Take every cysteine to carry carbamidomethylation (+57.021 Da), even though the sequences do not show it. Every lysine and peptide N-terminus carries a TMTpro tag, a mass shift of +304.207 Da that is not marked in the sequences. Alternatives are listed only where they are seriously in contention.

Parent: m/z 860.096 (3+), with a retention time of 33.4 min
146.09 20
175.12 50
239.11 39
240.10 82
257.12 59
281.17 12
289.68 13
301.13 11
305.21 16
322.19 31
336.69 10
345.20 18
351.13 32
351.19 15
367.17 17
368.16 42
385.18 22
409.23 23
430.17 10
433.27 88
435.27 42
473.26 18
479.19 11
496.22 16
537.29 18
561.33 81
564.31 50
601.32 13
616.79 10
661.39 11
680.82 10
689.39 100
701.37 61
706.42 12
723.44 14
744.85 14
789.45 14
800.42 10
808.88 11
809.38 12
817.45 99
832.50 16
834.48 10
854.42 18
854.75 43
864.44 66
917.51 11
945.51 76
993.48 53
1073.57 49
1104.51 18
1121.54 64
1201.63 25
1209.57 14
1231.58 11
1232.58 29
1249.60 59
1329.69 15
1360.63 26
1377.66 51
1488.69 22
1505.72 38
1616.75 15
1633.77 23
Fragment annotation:
y1: 175.12
int(QQ): 257.12
int(YH): 301.13
whole tag: 305.21
y2: 322.19
y5++: 351.19
int(QQQ): 385.18
int(EYH): 430.17
b1: 433.27
y3: 435.27
b2: 561.33
y4: 564.31
y9-NH3++: 616.79
a3: 661.39
y10-NH3++: 680.82
b3: 689.39
y5: 701.37
y11-NH3++: 744.85
a4: 789.45
b4-NH3: 800.42
y12-NH3++: 808.88
y12-NH3++ 13C: 809.38
b4: 817.45
p-NH3+++: 854.42
p-NH3+++ 13C: 854.75
y6: 864.44
a5: 917.51
b5: 945.51
y7: 993.48
b6: 1073.57
y8-NH3: 1104.51
y8: 1121.54
b7: 1201.63
y9-H2O: 1231.58
y9-NH3: 1232.58
y9: 1249.60
b8: 1329.69
y10-NH3: 1360.63
y10: 1377.66
y11-NH3: 1488.69
y11: 1505.72
y12-NH3: 1616.75
y12: 1633.77
Sequences that fit:
  QQQQQQQQQQEYHELFR, 0.99
PTMs: only the fixed ones | Calculated mass: 2577.2645 Da | Bond coverage: 16 of 16 | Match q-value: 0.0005 | Source protein: Serine/threonine-protein kinase SIK3 (Sik3, Q6P4S6) | Precursor neutral mass: 2577.266 Da | Order not shown by the fragments: none

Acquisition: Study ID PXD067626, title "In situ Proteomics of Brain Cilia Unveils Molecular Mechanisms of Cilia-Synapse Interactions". organism=Mus musculus. Experimental condition: extract: streptavidin-enriched biotinylated proteins; fraction: fraction 4. The proteins underwent trypsin digestion. Fragmentation was done with HCD.